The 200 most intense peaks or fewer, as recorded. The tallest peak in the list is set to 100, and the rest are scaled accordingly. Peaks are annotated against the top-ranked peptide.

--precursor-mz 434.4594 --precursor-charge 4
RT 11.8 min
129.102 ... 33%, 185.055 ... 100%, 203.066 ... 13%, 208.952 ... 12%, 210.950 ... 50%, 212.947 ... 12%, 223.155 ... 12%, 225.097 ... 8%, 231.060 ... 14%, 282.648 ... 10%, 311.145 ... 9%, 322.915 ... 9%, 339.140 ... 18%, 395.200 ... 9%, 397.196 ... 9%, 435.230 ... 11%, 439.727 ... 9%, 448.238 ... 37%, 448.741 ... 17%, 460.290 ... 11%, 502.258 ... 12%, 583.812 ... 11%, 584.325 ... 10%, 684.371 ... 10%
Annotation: y4 = 460.290, y6 +SH = 684.371, y8²⁺ +PN = 448.238, y11²⁺ +IGT = 583.812, y15³⁺ = 502.258, b2 +DD = 231.060, y1-H2O = 129.102, y8-NH3²⁺ = 439.727, a2 = 203.066, internal NSH = 339.140, internal GSHI = 395.200, y8²⁺ iso1 = 448.741
Candidate: DDGGSHIGTPNSHKQGK
Certainty: 0.90
Molecular formula: C70H111N25O27
Theoretical neutral mass: 1733.8081 Da
Backbone bonds with an ion: 5 of 16
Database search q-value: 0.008
From protein: GPI anchored protein, putative (AFUA_4G09600, Q4WPK6)
Residues: 468-484
Neutral mass: 1733.808 Da
Order not shown by the fragments: G3-H6, I7-T9, P10-N11, S12-H13, K14-K17

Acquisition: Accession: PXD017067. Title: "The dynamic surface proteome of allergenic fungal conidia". The sample: material: resting conidia. Digestion enzyme: trypsin. MS used: Q Exactive.